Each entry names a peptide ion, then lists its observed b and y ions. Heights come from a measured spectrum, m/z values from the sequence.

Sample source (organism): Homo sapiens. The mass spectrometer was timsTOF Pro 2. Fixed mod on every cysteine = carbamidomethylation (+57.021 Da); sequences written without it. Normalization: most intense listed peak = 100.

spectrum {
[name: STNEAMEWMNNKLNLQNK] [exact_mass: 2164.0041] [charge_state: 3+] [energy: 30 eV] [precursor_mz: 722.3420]
# m/z|norm. int.|ion
261.156|30.8|y2
303.130|21.9|b3
389.214|18.1|y3
432.173|29.5|b4
486.285|30.8|y8(2+)
502.298|26.2|y4
503.210|21.5|b5
543.307|21.5|y9(2+)
608.827|34.2|y10(2+)
616.341|23.6|y5
634.250|22.8|b6
701.867|54.8|y11(2+)
718.800|12.7|b12(2+)
729.425|29.1|y6
763.293|23.2|b7
766.388|100.0|y12(2+)
775.342|25.3|b13(2+)
831.908|86.9|y13(2+)
857.520|11.8|y7
867.427|91.6|y14(2+)
888.906|14.3|b15(2+)
931.948|30.0|y15(2+)
949.372|18.6|b8
952.935|4.6|b16(2+)
971.563|14.8|y8
988.969|63.7|y16(2+)
1039.493|39.2|y17(2+)
1080.412|50.6|b9
1085.606|23.2|y9
1216.647|18.6|y10
}

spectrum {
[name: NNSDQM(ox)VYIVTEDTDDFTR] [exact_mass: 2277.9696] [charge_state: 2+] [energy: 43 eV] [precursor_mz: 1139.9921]
# m/z|norm. int.|ion
538.262|80.8|y4
559.211|15.1|b5
706.246|47.9|b6
754.337|80.8|y6
805.315|49.3|b7
869.364|64.4|y7
998.406|30.1|y8
1081.462|17.8|b9
1099.454|100.0|y9
1180.530|17.8|b10
1198.522|41.1|y10
1311.606|16.4|y11
}

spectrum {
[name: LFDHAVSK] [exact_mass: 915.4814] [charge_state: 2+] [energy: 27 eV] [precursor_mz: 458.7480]
# m/z|norm. int.|ion
234.145|10.3|y2
261.160|35.9|b2
376.187|20.1|b3
404.250|15.4|y4
513.246|17.9|b4
541.309|37.4|y5
584.283|68.8|b5
656.336|100.0|y6
683.351|8.8|b6
770.383|26.7|b7
803.405|71.4|y7
}

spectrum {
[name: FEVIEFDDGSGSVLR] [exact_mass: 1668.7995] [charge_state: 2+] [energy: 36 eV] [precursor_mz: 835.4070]
# m/z|norm. int.|ion
376.187|100.0|b3
531.325|63.1|y5
618.313|85.3|b5
675.378|54.7|y7
765.382|54.7|b6
790.405|49.5|y8
880.409|25.3|b7
905.432|66.3|y9
1052.501|64.2|y10
1181.543|54.7|y11
1294.627|31.6|y12
}

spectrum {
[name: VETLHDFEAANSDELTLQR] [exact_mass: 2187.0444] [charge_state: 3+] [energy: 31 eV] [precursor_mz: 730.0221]
# m/z|norm. int.|ion
229.118|26.2|b2
303.178|76.0|y2
330.166|27.0|b3
416.262|3.8|y3
481.251|25.9|y8(2+)
486.227|31.6|b8(2+)
517.309|100.0|y4
521.746|77.2|b9(2+)
538.273|19.4|y9(2+)
557.264|25.5|b10(2+)
573.791|20.2|y10(2+)
580.309|22.1|b5
609.310|18.6|y11(2+)
614.286|66.9|b11(2+)
630.393|91.7|y5
657.802|85.2|b12(2+)
695.336|19.0|b6
715.315|83.6|b13(2+)
759.436|31.9|y6
779.836|35.0|b14(2+)
836.378|33.1|b15(2+)
842.404|15.6|b7
873.408|16.7|y15(2+)
874.463|70.4|y7
886.902|21.7|b16(2+)
943.444|18.6|b17(2+)
961.495|42.6|y8
971.447|8.7|b8
980.474|28.5|y17(2+)
1007.474|8.7|b18(2+)
1042.484|65.0|b9
1075.538|25.9|y9
1113.521|23.2|b10
1146.575|19.0|y10
1227.564|17.5|b11
1429.623|17.5|b13
1558.666|9.9|b14
}